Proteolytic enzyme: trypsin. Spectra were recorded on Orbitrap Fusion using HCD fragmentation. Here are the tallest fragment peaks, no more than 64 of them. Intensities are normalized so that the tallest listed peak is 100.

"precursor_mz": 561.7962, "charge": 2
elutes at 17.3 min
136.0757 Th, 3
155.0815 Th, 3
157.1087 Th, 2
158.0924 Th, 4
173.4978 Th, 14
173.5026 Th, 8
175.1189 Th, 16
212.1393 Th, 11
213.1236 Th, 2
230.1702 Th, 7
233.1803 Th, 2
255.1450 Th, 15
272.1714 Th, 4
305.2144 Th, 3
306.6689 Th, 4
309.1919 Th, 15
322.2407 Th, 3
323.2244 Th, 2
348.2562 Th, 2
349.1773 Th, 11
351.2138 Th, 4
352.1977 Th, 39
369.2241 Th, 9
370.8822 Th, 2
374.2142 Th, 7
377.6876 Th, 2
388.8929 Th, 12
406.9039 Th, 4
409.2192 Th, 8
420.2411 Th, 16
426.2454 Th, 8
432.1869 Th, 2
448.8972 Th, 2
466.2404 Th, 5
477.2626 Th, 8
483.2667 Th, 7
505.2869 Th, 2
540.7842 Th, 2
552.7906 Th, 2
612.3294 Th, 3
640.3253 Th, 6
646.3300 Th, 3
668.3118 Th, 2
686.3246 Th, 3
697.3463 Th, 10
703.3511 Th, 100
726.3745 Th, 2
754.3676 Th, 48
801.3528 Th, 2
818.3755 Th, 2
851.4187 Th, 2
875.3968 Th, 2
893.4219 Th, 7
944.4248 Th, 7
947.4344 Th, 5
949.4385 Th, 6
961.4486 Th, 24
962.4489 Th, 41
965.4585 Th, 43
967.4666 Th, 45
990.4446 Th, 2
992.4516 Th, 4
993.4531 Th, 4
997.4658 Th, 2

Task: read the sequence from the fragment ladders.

The precursor, m/z 561.7962 with charge state 2+, has neutral mass 1121.578 Da.

y ladder as read from the C-terminus, with water plus a proton (19.018) as the base:
y1 175.1189: +156.1011 = R
y2 272.1714: +97.0525 = P
y3 369.2241: +97.0527 = P
y4 426.2454: +57.0213 = G
y5 483.2667: +57.0213 = G
y6 646.3300: +163.0633 = Y
y7 703.3511: +57.0211 = G
Step from the final y ion to the whole peptide (MH+): 419.23 = D with the terminal +304.21

b ladder from the N-terminus, baseline proton = 1.007:
b1 420.2411: +419.2338 = D with the terminal +304.21
b2 477.2626: +57.0215 = G
b3 640.3253: +163.0627 = Y
b4 697.3463: +57.0210 = G
b5 754.3676: +57.0213 = G
b6 851.4187: +97.0511 = P
From the last b ion to the whole peptide (MH+ - H2O): 253.16 = perhaps P + R (order unknown)

The peptide assignment is [TMTpro]-DGYGGPPR, for which the calculated mass is 1121.579 Da.

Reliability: secure
Marked peaks: 136.0757 is immonium Y, 155.0815 is int. GP, 157.1087 is y1-H2O, 158.0924 is y1-NH3, 175.1189 is y1, 255.1450 is y2-NH3, 272.1714 is y2, 305.2144 is intact tag, 351.2138 is y3-H2O, 352.1977 is y3-NH3, 369.2241 is y3, 409.2192 is y4-NH3, 420.2411 is b1, 426.2454 is y4, 466.2404 is y5-NH3, 477.2626 is b2, 483.2667 is y5, 552.7906 is precursor-H2O²⁺, 612.3294 is a3, 640.3253 is b3, 646.3300 is y6, 686.3246 is y7-NH3, 697.3463 is b4, 703.3511 is y7, 726.3745 is a5, 754.3676 is b5, 851.4187 is b6